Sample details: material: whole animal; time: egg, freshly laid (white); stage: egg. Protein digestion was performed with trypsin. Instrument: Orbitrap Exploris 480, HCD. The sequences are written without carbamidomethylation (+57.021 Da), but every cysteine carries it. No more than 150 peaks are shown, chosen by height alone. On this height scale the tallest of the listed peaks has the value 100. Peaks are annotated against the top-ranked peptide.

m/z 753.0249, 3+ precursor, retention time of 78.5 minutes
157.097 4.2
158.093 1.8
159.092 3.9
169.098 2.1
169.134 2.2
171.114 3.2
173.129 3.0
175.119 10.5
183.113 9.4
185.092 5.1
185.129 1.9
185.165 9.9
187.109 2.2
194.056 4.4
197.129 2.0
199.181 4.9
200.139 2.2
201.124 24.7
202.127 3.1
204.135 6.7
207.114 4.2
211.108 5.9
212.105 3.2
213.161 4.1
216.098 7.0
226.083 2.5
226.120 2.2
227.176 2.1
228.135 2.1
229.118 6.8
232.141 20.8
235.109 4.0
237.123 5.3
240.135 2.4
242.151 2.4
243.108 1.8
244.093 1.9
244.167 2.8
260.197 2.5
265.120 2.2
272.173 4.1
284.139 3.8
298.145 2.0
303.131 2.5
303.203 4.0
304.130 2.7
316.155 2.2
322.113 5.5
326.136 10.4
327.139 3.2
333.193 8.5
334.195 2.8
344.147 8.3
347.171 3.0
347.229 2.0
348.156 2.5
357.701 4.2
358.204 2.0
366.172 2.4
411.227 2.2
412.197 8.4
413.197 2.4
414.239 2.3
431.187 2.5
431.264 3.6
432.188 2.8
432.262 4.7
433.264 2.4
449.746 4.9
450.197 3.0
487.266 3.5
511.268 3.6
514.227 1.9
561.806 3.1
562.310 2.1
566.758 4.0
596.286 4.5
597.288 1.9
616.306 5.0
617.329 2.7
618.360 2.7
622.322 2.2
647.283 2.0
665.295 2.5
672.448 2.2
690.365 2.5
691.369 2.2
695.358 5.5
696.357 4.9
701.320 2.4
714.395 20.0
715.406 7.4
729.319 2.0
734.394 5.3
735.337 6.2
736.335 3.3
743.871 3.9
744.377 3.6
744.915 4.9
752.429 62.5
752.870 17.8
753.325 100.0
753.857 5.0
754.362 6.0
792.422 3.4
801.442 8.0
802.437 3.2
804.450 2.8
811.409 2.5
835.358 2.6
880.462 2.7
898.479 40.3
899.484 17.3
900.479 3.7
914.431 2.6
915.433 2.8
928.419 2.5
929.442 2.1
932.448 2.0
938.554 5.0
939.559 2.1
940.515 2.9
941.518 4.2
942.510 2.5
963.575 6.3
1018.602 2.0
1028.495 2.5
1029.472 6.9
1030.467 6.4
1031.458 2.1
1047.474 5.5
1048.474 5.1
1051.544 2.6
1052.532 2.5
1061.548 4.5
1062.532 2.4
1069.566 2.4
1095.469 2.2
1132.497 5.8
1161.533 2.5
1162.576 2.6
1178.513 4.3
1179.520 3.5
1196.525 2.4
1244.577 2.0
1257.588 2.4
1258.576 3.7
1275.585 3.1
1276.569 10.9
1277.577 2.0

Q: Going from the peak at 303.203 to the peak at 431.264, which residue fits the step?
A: The distance between the peaks is 128.061, which fits the residue mass of glutamine (Q), 128.059.

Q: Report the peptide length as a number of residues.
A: Residue count: 21.

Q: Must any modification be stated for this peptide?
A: Nope.

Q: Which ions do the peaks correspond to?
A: 204.135 y2+ | 303.203 y3+ | 431.264 y4+ | 617.329 y5+ | 714.395 y6+ | 357.701 y6++ | 801.442 y7+ | 898.479 y8+ | 449.746 y8++ | 1061.548 y9+ | 1162.576 y10+ | 235.109 b2+ | 450.197 b4+ | 665.295 b6+ | 1095.469 b11+ | 1196.525 b12+ | 187.109 y2-NH3+ | 414.239 y4-NH3+ | 880.462 y8-H2O+ | 304.130 b3-H2O+ | 432.188 b4-H2O+ | 647.283 b6-H2O+ | 835.358 b8-H2O+ | 1178.513 b12-H2O+ | 207.114 a2+ | 216.098 int. TGG | 243.108 int. GGQ | 303.131 int. SSQ | 348.156 int. YPS | 412.197 int. PWQ | 431.187 int. SQSQ | 511.268 int. PWQV | 596.286 int. PSPWQ | 159.092 immonium W | 358.204 y6++ iso1 | 413.197 int. PWQ iso1 | 597.288 int. PSPWQ iso1 | 899.484 y8+ iso1 | 1179.520 b12-H2O+ iso1

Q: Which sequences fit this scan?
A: FSSQSQSTGGQTYPSPWQVGK
Probability: 0.99
Competing matches: -